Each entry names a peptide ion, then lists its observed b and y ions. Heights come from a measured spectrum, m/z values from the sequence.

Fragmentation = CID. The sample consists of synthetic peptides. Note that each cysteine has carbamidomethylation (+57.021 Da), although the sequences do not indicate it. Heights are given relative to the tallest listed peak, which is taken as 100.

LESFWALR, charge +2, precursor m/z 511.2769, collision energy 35
175.119 3 y1
243.134 36 b2
288.203 5 y2
330.166 6 b3
346.698 1 y5²⁺
359.240 11 y3
390.214 1 y6²⁺
454.735 1 y7²⁺
477.234 3 b4
545.319 18 y4
663.314 4 b5
692.388 10 y5
734.351 4 b6
779.420 100 y6
847.435 4 b7
908.462 3 y7

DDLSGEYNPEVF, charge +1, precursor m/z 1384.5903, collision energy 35
394.197 1 y3
431.177 1 b4
488.199 1 b5
491.250 5 y4
605.293 5 y5
617.241 3 b6
768.356 2 y6
780.305 5 b7
894.348 31 b8
897.399 1 y7
954.420 3 y8
991.400 2 b9
1041.452 3 y9
1120.443 10 b10
1154.536 2 y10
1219.511 100 b11
1269.563 1 y11

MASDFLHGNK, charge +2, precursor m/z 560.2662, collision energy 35
203.085 18 b2
261.156 7 y2
290.117 4 b3
318.177 34 y3
358.198 6 y6²⁺
401.681 1 b7²⁺
405.144 18 b4
415.711 4 y7²⁺
430.192 1 b8²⁺
455.236 32 y4
459.227 100 y8²⁺
487.213 3 b9²⁺
494.746 46 y9²⁺
552.212 28 b5
568.320 14 y5
665.296 10 b6
715.389 37 y6
802.355 44 b7
830.416 19 y7
859.377 9 b8
917.448 98 y8
973.420 14 b9
988.485 24 y9

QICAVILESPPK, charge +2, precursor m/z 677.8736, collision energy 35
242.150 8 b2
244.166 10 y2
341.218 100 y3
392.234 4 y7²⁺
402.181 5 b3
428.250 59 y4
441.768 1 y8²⁺
473.218 10 b4
477.287 8 y9²⁺
557.293 56 y5
557.302 56 y10²⁺
572.286 10 b5
670.377 88 y6
685.370 3 b6
783.461 96 y7
798.454 12 b7
882.529 36 y8
927.497 18 b8
953.567 25 y9
1014.529 46 b9
1111.582 1 b10
1113.597 53 y10
1208.634 5 b11
1226.681 1 y11

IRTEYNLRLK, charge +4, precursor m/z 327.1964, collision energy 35
135.600 7 b2²⁺
147.113 2 y1
177.132 8 y4³⁺
186.124 1 b3²⁺
208.653 1 y3²⁺
215.147 1 y5³⁺
250.645 12 b4²⁺
260.197 1 y2
265.195 4 y4²⁺
269.501 2 y6³⁺
270.192 17 b2
322.216 3 y5²⁺
332.177 1 b5²⁺
346.198 14 y8³⁺
371.240 2 b3
387.224 5 b9³⁺
389.198 1 b6²⁺
398.231 100 y9³⁺
403.748 44 y6²⁺
416.298 2 y3
445.740 1 b7²⁺
468.269 6 y7²⁺
500.283 4 b4
518.793 9 y8²⁺
523.791 2 b8²⁺
529.382 1 y4
580.333 1 b9²⁺
643.425 1 y5
663.346 1 b5
806.488 1 y6
935.531 1 y7

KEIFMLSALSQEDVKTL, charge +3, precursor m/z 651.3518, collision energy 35
186.118 1 b3²⁺
233.150 10 y2
258.145 1 b2
288.174 1 y5²⁺
325.173 1 b5²⁺
361.245 17 y3
371.229 1 b3
381.715 1 b6²⁺
416.724 1 y7²⁺
425.231 2 b7²⁺
460.240 5 y8²⁺
460.313 5 y4
517.291 8 b9²⁺
518.297 3 b4
552.301 3 y10²⁺
560.807 7 b10²⁺
575.340 7 y5
595.817 4 y11²⁺
624.836 7 b11²⁺
652.359 1 y12²⁺
689.358 9 b12²⁺
704.383 4 y6
746.871 11 b13²⁺
762.422 5 b6
791.413 1 y14²⁺
796.405 49 b14²⁺
832.441 3 y7
847.955 2 y15²⁺
849.454 2 b7
860.453 100 b15²⁺
910.977 85 b16²⁺
912.477 10 y16²⁺
919.473 6 y8
920.491 8 b8
1032.557 1 y9
1033.575 4 b9
1103.594 1 y10
1120.607 1 b10
1190.626 1 y11
1248.666 1 b11
1303.710 1 y12
1377.708 1 b12
1492.735 1 b13
1591.804 1 b14

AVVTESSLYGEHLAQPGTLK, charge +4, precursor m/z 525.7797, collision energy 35
171.113 16 b2
181.126 1 y3²⁺
258.163 12 y5²⁺
260.197 1 y2
270.181 9 b3
322.191 3 y9³⁺
322.192 3 y6²⁺
357.711 2 y7²⁺
361.245 1 y3
365.205 2 y10³⁺
371.229 5 b4
384.212 3 y11³⁺
414.253 1 y8²⁺
418.266 2 y4
476.261 37 y13³⁺
500.271 15 b5
505.272 13 y14³⁺
515.319 43 y5
534.282 1 y15³⁺
547.304 5 y10²⁺
575.814 52 y11²⁺
577.297 9 y16³⁺
587.304 4 b6
637.307 11 b12²⁺
643.377 5 y6
657.346 100 y12²⁺
674.336 21 b7
713.888 11 y13²⁺
714.414 11 y7
757.404 3 y14²⁺
787.420 24 b8
793.396 20 b15²⁺
870.434 1 b17²⁺
915.965 1 y17²⁺
950.483 2 b9
964.557 1 y9
1007.504 1 b10
1015.034 1 y19²⁺
1136.547 1 b11
1273.606 1 b12
1457.727 1 b14